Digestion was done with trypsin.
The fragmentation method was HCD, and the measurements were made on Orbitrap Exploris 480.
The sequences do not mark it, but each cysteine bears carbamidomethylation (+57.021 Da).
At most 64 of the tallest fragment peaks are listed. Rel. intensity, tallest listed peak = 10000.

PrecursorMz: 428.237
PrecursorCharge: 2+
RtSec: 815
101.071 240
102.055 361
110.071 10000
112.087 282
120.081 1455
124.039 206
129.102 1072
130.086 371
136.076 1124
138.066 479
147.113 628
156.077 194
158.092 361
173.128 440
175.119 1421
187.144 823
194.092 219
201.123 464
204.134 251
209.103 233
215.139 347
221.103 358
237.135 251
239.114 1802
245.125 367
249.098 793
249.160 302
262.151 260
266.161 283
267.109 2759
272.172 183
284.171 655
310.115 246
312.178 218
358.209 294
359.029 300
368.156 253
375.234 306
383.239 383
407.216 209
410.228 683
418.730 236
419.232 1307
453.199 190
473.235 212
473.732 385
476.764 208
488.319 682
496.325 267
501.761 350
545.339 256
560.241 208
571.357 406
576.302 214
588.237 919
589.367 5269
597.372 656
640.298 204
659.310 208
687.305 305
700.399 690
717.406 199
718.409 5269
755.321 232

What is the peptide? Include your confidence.
HETLLSR (99%)

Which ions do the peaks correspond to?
{"H immonium": 110.071, "y(5)": 589.367, "y(6)": 718.409, "b(2)": 267.109, "a(2)": 239.114, "y(1)": 175.119, "prec-H2O^2": 419.232, "int(TL-CO)": 187.144, "b(2)-H2O": 249.098, "y(6)-H2O": 700.399, "y(4)": 488.319, "int(LS)": 201.123, "int(LS-CO)": 173.128, "y(5)-H2O": 571.357, "y(2)-NH3": 245.125, "y(1)-NH3": 158.092, "E immonium": 102.055, "int(TL)": 215.139, "y(3)": 375.234, "y(3)-NH3": 358.209, "R-NH3 immonium": 112.087, "y(2)": 262.151, "b(3)": 368.156}

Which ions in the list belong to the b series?
b2 and b3.

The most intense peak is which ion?
m/z 110.071: H immonium, the immonium ion of histidine.